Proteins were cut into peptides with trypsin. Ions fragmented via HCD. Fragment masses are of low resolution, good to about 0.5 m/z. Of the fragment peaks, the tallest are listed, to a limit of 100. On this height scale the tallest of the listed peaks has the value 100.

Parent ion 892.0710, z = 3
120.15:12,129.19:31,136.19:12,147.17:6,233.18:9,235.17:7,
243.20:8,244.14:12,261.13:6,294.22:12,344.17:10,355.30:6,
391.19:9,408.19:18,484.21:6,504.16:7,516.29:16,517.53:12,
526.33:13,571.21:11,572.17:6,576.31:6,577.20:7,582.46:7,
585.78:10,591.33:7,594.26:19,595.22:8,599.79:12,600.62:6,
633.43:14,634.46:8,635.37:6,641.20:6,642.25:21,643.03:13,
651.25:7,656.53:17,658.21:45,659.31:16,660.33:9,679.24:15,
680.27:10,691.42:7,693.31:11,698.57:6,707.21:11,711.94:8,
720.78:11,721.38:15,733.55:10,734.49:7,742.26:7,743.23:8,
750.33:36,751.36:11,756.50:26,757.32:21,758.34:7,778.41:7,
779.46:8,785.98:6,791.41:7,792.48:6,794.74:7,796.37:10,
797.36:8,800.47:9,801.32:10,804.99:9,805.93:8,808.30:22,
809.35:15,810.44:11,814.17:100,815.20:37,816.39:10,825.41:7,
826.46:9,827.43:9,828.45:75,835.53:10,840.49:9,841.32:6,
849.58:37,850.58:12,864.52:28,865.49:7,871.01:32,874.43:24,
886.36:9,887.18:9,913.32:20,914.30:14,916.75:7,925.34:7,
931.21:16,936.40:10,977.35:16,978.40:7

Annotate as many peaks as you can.
147.17 → y1
294.22 → y2
408.19 → y3
571.21 → y4
658.21 → y5
757.32 → y6
977.35 → y8
244.14 → b2
679.24 → b6
808.30 → b7
936.40 → b8
526.33 → b9++
599.79 → b10++
656.53 → b11++
720.78 → b12++
129.19 → y1-H2O
641.20 → y5-NH3
840.49 → b15-H2O++
651.25 → a6
756.50 → b13++ or b20+++
814.17 → b14++ or y7
849.58 → b15++ or y22+++
886.36 → precursor-H2O+++
120.15 → imm. F
659.31 → y5 isotope
758.34 → y6 isotope
978.40 → y8 isotope

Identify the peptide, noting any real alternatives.
KDSGQYEKDFLEADAYGVSYNM[+15.9949]K
Probability correct: 99%

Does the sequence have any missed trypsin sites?
The chain stayed uncut after K1 and K8, which makes 2.

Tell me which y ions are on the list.
y1, y2, y3, y4, y5, y6 and y8.